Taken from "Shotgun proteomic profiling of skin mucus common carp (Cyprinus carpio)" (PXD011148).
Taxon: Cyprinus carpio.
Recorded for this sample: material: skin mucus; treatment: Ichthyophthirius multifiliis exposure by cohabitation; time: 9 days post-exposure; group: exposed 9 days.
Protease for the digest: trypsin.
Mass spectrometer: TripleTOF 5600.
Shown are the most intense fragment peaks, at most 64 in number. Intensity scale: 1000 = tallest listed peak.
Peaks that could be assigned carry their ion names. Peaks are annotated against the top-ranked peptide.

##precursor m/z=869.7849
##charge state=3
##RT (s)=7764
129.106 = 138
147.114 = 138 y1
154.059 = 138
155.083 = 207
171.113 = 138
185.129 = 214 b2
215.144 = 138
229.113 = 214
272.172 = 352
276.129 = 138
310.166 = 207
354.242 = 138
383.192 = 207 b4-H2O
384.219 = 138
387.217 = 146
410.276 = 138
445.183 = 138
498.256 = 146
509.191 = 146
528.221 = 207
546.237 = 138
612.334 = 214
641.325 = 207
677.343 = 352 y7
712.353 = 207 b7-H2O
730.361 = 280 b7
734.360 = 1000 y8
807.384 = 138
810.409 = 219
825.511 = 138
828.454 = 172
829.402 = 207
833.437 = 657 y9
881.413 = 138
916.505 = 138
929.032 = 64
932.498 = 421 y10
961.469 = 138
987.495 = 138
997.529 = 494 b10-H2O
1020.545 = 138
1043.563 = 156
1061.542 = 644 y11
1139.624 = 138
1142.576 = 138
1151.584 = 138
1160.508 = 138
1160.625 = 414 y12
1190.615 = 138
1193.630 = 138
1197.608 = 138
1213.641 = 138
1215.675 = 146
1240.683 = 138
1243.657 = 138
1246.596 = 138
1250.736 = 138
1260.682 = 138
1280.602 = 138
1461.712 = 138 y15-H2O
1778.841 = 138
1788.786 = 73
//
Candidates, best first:
1. ALSEETVVSVLSTMVEVVGSSVDAAK	strong
Modifications: none
Chemical formula: C111H191N27O42S
Mass error: -1.2 ppm
Intensity explained: 41%
Bond coverage: 9 of 25
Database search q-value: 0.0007
Protein's organism: Cyprinus carpio
Measured neutral mass: 2606.333 Da